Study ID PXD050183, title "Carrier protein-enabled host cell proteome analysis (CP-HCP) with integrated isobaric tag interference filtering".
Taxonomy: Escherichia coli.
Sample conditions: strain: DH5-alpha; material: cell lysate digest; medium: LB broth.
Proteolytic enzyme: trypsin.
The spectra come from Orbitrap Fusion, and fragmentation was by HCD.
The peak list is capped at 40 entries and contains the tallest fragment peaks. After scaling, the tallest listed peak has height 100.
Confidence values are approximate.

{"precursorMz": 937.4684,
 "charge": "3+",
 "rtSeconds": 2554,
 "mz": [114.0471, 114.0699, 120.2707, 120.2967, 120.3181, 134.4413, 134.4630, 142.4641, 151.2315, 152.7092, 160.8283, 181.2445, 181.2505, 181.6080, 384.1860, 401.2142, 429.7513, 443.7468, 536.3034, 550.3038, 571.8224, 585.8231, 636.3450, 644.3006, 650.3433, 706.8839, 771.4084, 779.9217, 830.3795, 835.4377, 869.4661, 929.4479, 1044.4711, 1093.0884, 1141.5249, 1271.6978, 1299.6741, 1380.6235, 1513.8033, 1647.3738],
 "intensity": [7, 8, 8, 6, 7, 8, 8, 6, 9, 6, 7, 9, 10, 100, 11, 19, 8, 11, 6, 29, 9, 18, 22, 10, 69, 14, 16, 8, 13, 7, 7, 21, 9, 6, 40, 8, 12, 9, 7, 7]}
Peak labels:
mz,ion
401.2142,y(3)
644.3006,y(5)
830.3795,y(6)
929.4479,y(7)
1044.4711,y(8)
1141.5249,y(9)
443.7468,b(5)++
550.3038,b(7)++
585.8231,b(8)++
1299.6741,b(9)
650.3433,b(9)++
706.8839,b(10)++
771.4084,b(11)++
835.4377,b(12)++
384.1860,y(3)-NH3
1380.6235,y(11)-H2O
869.4661,b(5)-NH3
Peptide matches:
1) [TMT6plex]-ERLEEVNAELEQPDVWNEPER | 99%
Theoretical neutral mass: 2809.3722 Da
Precursor mass error: +4.0 ppm
Bond coverage: 12 of 20
Protein: Peptide chain release factor 2 (prfB, P66024)
Residues: 32-52
Precursor neutral mass: 2809.383 Da